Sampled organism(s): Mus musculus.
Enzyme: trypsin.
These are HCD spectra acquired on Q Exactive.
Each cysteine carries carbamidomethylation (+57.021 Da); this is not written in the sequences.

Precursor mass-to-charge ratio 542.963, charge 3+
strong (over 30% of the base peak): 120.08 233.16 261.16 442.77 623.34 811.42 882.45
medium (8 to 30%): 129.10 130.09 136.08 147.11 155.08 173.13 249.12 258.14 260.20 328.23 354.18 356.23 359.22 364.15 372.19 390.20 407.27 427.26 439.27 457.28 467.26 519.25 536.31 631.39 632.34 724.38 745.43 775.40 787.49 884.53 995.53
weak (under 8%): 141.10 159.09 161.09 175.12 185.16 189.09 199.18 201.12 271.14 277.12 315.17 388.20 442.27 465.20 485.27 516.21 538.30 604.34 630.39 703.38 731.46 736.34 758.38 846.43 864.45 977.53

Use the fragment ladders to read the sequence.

Taking the precursor at m/z 542.963 with its charge of 3+, we get a neutral mass of 1625.867 Da.

The y-ion series, read from the C-terminus, with a start of 19.018 (water plus a proton):
y1 147.11: +128.09 = K
y2 260.20: +113.09 = L/I
y3 407.27: +147.07 = F
y4 536.31: +129.04 = E
y5 623.34: +87.03 = S
y6 724.38: +101.04 = T
y7 811.42: +87.04 = S
y8 882.45: +71.03 = A
y9 995.53: +113.08 = L/I
Taking the last y ion from MH+ leaves 631.34 = unidentified residues

b series | from N-terminus | start H+ (1.007):
b2 261.16: +260.15 = possibly F + L/I (order not shown)
b3 390.20: +129.04 = E
b? 632.34: +242.14 = possibly E + L/I, or K + N (order not shown)
b? 745.43: +113.09 = L/I

These steps get as far as [260.15 Da]E[242.14 Da]LASTSEFLK, leaving the gaps open. I and L are not distinguished.

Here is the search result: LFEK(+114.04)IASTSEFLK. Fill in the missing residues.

Gap 260.15 -> LF (260.152)
Gap 242.14 -> K(+114.04) (242.138)
The peptide's calculated mass is 1625.866 Da.

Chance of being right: 0.99
Assigned peaks: 147.11 is y(1), 260.20 is y(2), 407.27 is y(3), 536.31 is y(4), 623.34 is y(5), 724.38 is y(6), 811.42 is y(7), 882.45 is y(8), 995.53 is y(9), 261.16 is b(2), 390.20 is b(3), 632.34 is b(4), 745.43 is b(5), 129.10 is y(1)-H2O, 130.09 is y(1)-NH3, 864.45 is y(8)-H2O, 977.53 is y(9)-H2O, 372.19 is b(3)-H2O, 233.16 is a(2), 604.34 is a(4), 161.09 is internal-ST-CO, 189.09 is internal-ST, 249.12 is internal-FE-CO, 277.12 is internal-FE, 328.23 is internal-K(+114.04)I-CO, 356.23 is internal-K(+114.04)I, 364.15 is internal-SEF, 427.26 is internal-K(+114.04)IA, 465.20 is internal-TSEF, 467.26 is internal-EK(+114.04)I-H2O, 485.27 is internal-EK(+114.04)I, 519.25 is internal-FEK(+114.04), 120.08 is imm F